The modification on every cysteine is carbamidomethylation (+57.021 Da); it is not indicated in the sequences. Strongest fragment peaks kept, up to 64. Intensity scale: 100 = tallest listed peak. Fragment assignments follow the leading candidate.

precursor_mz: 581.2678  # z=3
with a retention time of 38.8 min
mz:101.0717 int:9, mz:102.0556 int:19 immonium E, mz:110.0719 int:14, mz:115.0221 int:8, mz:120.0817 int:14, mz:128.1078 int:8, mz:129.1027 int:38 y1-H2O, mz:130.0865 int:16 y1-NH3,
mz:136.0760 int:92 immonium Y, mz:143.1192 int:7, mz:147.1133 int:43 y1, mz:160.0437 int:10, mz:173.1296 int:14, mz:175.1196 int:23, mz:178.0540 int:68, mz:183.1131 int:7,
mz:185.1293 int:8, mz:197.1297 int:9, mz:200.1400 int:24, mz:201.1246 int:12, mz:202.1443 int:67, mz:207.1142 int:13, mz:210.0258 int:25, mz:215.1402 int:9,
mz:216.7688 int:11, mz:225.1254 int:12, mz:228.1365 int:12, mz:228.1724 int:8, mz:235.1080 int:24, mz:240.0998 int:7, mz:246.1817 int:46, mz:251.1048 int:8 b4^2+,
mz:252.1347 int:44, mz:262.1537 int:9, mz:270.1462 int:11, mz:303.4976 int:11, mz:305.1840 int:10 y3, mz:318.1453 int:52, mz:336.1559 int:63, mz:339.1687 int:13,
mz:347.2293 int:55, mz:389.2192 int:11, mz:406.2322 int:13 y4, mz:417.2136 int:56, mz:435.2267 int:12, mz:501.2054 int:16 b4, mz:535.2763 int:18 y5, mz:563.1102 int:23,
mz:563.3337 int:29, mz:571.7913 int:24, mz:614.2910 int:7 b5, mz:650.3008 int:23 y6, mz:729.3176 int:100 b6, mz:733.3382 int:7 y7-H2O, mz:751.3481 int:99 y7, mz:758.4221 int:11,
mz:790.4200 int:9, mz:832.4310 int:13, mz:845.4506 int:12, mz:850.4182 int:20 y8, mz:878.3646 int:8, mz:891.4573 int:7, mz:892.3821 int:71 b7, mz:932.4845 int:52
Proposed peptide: NRDDLDYVTDETGTK
Chance of being right: 0.99
Mods: none; Monoisotopic mass: 1740.7802 Da; Precursor error: +0.8 ppm; Bonds covered: 10 of 14; Protein: General stress protein (KB449_26840, A0ABT6TP53); Order not shown by the fragments: N1-D4, G13-T14

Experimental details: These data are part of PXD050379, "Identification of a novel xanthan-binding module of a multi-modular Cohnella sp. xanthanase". Sample organism: Cohnella sp. Sample conditions: strain: 56 VKM B-36720; genome: JAZDQE000000000; material: culture supernatant (secretome); extract: in-gel tryptic digest. The protease used was trypsin. Acquired on Q Exactive HF with HCD.